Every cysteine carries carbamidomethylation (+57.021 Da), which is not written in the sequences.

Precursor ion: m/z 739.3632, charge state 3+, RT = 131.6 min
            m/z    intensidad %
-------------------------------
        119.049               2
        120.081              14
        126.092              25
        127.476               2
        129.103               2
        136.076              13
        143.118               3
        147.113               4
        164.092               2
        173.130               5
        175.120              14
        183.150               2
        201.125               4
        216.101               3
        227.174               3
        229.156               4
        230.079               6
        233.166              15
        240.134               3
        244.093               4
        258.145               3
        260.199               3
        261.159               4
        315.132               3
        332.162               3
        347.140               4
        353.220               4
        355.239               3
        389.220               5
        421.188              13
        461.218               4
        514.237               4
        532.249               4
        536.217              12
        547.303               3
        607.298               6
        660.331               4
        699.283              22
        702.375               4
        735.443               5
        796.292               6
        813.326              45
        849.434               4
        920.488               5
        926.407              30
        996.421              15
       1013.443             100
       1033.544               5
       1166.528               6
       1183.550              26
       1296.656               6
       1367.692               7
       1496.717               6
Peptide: FLQSMIEALK(+42.01)SLNYDMDR [very likely, 90%]
Mods: acetylation on K10; Precursor error: +1.1 ppm; Share of listed intensity explained: 85%; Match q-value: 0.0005; Measured neutral mass: 2215.068 Da; Residues the ladder does not order: F1-L2, S4-M5, M16-D17
Ions assigned: y8 1013.443 | y6 813.326 | y7 926.407 | y9 1183.550 | imm. K(ac)-NH3 126.092 | y5 699.283 | a2 233.166 | y8-NH3 996.421 | y1 175.120 | imm. F 120.081 | y3 421.188 | imm. Y 136.076 | y4 536.217 | y11 1367.692 | y12 1496.717 | y6-NH3 796.292 | y10 1296.656 | y9-NH3 1166.528 | b5 607.298 | int SL-CO 173.130 | b9 1033.544 | b3 389.220 | b2 261.159 | int SL 201.125 | int QSM 347.140 | b7 849.434 | int ALK(+42.01) 355.239 | int QS 216.101 | imm. K(ac) 143.118 | int K(+42.01)S 258.145 | int K(+42.01)S-H2O 240.134

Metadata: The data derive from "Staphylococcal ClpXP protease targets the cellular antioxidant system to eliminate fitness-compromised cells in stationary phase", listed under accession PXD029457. This sample is of Staphylococcus aureus origin. Proteins were proteolysed with trypsin. Measurements were performed with Orbitrap Fusion Lumos as the instrument.